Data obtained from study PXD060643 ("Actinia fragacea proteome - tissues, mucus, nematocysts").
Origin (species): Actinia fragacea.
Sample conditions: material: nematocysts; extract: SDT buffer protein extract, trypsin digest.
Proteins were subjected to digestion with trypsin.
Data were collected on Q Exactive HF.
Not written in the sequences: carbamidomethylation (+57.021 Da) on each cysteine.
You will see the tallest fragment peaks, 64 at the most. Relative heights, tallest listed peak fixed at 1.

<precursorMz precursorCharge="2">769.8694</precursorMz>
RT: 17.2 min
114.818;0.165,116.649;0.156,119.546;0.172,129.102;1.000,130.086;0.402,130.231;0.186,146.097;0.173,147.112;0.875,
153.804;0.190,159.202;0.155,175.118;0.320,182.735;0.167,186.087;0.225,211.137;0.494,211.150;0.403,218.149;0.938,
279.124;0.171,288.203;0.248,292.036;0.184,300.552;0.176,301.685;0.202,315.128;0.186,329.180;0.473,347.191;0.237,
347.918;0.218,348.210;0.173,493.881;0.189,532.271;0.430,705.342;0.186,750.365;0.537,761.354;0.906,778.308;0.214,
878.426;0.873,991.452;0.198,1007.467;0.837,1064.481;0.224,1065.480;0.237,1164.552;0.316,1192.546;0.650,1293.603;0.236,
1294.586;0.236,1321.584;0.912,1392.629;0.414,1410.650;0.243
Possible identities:
- RFQNGFQEGQEAK (high)
Chemical formula: C66H99N21O22
Explained intensity: 66%
Backbone bonds with an ion: 7 of 12
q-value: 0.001
Protein match: Ribosomal protein L37 (LOC116297128, A0A6P8I926)
Location: 73-85
Measured neutral mass: 1537.724 Da
Fragment assignments: 147.11 = y1 | 218.15 = y2 | 347.19 = y3 | 532.27 = y5 | 750.37 = b6 | 878.43 = b7 | 1007.47 = b8 | 1064.48 = b9 | 1192.55 = b10 | 1321.58 = b11 | 1392.63 = b12 | 129.10 = y1-H2O | 130.09 = y1-NH3 | 329.18 = y3-H2O | 1164.55 = a10 | 761.35 = precursor-NH3 2+ | 186.09 = internal-GQ | 315.13 = internal-QEG | 1065.48 = b9 isotope